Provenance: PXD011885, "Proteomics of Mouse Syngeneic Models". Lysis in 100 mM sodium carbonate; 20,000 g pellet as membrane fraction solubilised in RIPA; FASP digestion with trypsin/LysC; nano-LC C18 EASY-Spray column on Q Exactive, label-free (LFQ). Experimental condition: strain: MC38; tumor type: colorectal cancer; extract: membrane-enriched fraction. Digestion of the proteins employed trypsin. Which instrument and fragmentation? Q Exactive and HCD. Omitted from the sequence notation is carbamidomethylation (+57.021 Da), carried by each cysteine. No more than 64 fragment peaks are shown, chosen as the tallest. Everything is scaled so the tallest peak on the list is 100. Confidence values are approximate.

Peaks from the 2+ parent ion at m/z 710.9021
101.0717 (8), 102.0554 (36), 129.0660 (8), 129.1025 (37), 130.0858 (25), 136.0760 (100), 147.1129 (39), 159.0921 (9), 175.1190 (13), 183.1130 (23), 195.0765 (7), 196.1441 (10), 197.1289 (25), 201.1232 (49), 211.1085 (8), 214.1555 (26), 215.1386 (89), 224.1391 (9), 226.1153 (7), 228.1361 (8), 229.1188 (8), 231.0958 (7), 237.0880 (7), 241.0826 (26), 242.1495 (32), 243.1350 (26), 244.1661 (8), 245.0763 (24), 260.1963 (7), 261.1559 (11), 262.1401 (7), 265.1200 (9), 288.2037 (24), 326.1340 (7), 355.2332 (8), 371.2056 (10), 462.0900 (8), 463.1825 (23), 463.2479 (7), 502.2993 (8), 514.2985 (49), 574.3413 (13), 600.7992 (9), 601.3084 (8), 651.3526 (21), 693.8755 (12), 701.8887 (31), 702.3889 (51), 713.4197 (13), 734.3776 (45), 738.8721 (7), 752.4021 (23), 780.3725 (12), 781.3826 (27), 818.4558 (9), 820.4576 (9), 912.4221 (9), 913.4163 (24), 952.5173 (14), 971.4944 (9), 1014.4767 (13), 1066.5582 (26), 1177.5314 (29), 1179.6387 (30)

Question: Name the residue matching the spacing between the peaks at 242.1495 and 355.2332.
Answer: The gap is 113.0837, which matches leucine or isoleucine (L/I), residue mass 113.0841.

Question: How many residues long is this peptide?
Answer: Residue count: 12.

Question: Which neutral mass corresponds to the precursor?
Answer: The calculation (m/z − 1.00728) × 2 returns 1419.790 Da.

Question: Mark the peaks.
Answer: {"y1 +R": 175.1190, "y2 +I": 288.2037, "y4 +PE": 514.2985, "y5 +H": 651.3526, "y6 +T": 752.4021, "y8 +SI": 952.5173, "y9 +N": 1066.5582, "y10 +L": 1179.6387, "b2 +QL": 242.1495, "b3 +L": 355.2332, "b2-H2O": 224.1391, "a1": 101.0717, "a2": 214.1555, "p-H2O(2+)": 701.8887, "p-NH3(2+)": 702.3889, "Imm-E": 102.0554}

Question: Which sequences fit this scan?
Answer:
- QLLNSITHPEIR, firm